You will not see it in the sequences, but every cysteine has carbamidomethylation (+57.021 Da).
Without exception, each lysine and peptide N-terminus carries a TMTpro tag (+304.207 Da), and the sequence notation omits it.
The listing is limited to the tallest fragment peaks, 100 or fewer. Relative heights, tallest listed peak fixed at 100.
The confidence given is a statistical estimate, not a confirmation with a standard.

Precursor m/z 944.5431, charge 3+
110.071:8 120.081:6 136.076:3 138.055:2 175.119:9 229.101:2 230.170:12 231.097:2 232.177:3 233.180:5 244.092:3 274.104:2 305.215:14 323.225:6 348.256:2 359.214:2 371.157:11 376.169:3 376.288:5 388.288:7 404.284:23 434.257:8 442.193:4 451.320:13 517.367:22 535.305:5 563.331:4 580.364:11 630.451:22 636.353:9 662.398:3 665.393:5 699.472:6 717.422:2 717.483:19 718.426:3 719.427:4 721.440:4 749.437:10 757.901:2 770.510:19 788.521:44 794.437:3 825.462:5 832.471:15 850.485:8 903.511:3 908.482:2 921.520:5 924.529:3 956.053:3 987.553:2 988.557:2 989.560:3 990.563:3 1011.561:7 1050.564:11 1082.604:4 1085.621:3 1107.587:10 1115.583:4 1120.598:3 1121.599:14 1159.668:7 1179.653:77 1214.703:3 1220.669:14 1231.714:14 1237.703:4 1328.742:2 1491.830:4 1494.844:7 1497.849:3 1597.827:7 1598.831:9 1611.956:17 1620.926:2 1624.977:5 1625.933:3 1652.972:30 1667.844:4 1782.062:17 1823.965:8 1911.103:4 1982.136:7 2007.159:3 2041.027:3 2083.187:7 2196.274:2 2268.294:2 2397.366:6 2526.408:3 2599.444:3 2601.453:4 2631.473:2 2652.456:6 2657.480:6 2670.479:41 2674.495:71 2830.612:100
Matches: {"ETTITAEGLKPASVYVFQIR": "almost certain, 99%"}
Mods: only the fixed ones | Chemical formula: C117[13C]14H213N27[15N]4O37 | Theoretical neutral mass: 2830.6090 Da | Matched intensity: 35% | Cleavages seen: 17 of 19 | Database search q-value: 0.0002 | Protein's organism: Rattus norvegicus
Assigned peaks:
1179.653 y10
1652.972 b10
1611.956 y11
1782.062 y13
832.471 b5-H2O
1220.669 b9
305.215 intact tag
1050.564 b7
749.437 b4
1107.587 b8
636.353 b3
175.119 y1
434.257 b1
850.485 b5
2083.187 y16
1011.561 y8
1982.136 y15
120.081 F immonium
825.462 y6
921.520 b6
535.305 b2
1624.977 a10
1911.103 y14
1082.604 y9
721.440 a4
563.331 y4
924.529 y7
136.076 Y immonium
956.053 y14 2+
2007.159 b14
662.398 y5
903.511 b6-H2O
2526.408 b18-H2O
1085.621 b15 2+
2196.274 y17

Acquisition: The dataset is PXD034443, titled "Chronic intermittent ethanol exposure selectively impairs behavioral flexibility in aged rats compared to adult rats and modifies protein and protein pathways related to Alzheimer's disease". The biological material was derived from Rattus norvegicus. Sample details: material: hippocampus; time: young adult (8 weeks old at start); tmt mix: ethanol gavage and water gavage rats; fraction: 11. The protease used was trypsin. The experiment used Q Exactive HF as its mass spectrometer.